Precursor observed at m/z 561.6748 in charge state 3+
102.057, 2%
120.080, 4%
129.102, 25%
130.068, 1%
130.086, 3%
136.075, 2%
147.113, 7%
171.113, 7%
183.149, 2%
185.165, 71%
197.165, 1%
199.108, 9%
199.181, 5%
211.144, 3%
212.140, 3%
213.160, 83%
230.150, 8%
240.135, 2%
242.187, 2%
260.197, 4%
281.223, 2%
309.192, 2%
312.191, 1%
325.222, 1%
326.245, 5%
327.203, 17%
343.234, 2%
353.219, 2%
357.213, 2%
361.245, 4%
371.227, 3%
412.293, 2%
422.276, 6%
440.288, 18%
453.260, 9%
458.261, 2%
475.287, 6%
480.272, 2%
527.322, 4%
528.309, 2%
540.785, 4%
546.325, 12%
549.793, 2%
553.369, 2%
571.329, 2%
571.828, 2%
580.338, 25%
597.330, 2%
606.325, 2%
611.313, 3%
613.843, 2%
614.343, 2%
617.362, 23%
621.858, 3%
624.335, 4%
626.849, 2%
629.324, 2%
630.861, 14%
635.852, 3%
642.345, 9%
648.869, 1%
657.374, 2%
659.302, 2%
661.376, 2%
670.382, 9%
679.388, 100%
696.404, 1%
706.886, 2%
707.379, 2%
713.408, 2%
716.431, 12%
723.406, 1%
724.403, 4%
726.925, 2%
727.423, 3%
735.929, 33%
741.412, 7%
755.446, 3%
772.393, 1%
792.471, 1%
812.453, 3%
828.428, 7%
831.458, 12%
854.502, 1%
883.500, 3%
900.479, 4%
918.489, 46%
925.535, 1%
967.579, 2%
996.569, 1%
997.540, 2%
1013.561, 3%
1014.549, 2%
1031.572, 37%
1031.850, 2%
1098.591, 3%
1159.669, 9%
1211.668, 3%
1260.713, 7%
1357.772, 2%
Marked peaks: 147.113: y1+ +K, 260.197: y2+ +L, 361.245: y3+ +T, 475.287: y4+ +N, 546.325: y5+ +A, 617.362: y6+ +A, 716.431: y7+ +V, 831.458: y8+ +D, 918.489: y9+ +S, 1031.572: y10+ +L, 1159.669: y11+ +K, 580.338: y11++, 1260.713: y12+ +T, 630.861: y12++, 1357.772: y13+ +P, 679.388: y13++, 453.260: y13+++, 735.929: y14++ +I, 792.471: y15++ +L, 213.160: b2+ +VL, 326.245: b3+ +I, 967.579: b9+, 129.102: y1-H2O+, 130.086: y1-NH3+, 242.187: y2-H2O+, 343.234: y3-H2O+, 458.261: y4-NH3+, 528.309: y5-H2O+, 900.479: y9-H2O+, 1013.561: y10-H2O+, 1014.549: y10-NH3+, 571.329: y11-H2O++, 571.828: y11-NH3++, 621.858: y12-H2O++, 670.382: y13-H2O++, 726.925: y14-H2O++, 727.423: y14-NH3++, 185.165: a2+, 171.113: int. VA, 183.149: int. IP-CO, 199.108: int. PT, 211.144: int. IP, 212.140: int. TK-H2O, 230.150: int. TK, 309.192: int. PTK-H2O, 312.191: int. IPT, 327.203: int. PTK, 440.288: int. IPTK, 527.322: int. PTKLS, 642.345: int. PTKLSD
Sequences that fit: {"VLIPTKLSDVAANTLK": "confident"}
Modified residues: none
Elemental formula: C76H135N19O23
Share of listed intensity explained: 84%
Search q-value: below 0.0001
Taxon: Akkermansia muciniphila
Observed mass: 1682.003 Da
Order taken from the database: none

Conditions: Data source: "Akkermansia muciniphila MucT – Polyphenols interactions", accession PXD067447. Source species: Akkermansia muciniphila ATCC BAA-835. Proteins were digested with trypsin. Data were collected with HCD fragmentation on Orbitrap Exploris 480.